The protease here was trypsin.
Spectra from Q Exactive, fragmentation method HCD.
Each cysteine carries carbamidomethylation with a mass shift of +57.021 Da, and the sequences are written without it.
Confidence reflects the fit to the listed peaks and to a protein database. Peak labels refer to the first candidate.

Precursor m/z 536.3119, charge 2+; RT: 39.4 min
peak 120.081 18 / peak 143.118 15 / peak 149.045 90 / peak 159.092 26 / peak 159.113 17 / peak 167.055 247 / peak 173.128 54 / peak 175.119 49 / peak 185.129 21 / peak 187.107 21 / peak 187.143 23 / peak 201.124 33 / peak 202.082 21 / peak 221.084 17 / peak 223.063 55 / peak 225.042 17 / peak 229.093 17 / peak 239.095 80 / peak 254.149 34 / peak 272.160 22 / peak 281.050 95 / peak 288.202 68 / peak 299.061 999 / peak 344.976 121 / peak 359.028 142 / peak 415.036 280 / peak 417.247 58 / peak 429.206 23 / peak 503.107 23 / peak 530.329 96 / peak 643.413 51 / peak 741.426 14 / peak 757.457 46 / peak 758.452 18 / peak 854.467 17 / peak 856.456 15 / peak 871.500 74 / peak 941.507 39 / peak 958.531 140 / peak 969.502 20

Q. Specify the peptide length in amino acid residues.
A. Its length is 9 residues.

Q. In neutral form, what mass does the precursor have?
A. 1070.609 Da, where the mass equals 2 times (m/z − 1.00728).

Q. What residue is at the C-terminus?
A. R, arginine.

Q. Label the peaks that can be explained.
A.
mz,ion
173.13,a2
175.12,y1
201.12,b2
288.20,y2
417.25,y3
429.21,b4
530.33,y4
643.41,y5
757.46,y6
854.47,y7-17
871.50,y7
941.51,y8-17
958.53,y8

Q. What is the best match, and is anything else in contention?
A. {"ISNNLLELR": 0.99}

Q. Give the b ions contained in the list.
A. b2 and b4.

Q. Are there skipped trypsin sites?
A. Zero.